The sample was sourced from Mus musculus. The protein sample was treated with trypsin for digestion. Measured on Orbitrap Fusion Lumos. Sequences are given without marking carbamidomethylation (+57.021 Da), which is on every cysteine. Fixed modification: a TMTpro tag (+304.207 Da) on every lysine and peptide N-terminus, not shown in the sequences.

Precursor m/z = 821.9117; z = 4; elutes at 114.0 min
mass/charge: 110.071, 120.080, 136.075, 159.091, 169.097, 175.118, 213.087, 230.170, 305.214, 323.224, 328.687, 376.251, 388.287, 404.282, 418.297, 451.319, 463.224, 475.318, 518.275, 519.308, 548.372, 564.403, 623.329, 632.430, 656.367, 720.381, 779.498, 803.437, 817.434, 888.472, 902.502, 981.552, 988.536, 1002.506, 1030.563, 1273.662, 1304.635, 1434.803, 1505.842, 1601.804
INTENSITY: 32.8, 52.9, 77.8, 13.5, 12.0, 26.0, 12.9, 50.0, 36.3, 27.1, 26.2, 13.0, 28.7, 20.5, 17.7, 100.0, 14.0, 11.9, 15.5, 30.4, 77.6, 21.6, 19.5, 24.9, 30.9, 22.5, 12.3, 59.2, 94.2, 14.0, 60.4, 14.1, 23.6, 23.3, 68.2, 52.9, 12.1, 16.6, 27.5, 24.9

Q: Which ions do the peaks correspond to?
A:
y1 +R: 175.118
y5: 623.329
y6 +P: 720.381
y7 +P: 817.434
y8 +A: 888.472
y9 +N: 1002.506
b1 +V: 404.282
b2 +D: 519.308
b3 +H: 656.367
b3++: 328.687
b4 +F: 803.437
b5 +V: 902.502
b6 +Q: 1030.563
b8 +WG: 1273.662
b11 +VDN: 1601.804
internal AP: 169.097
H immonium: 110.071
F immonium: 120.080
Y immonium: 136.075
W immonium: 159.091
intact tag: 305.214

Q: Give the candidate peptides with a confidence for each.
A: VDHFVQWGVDNYNYLQNAPPGFFPR [high, 99%]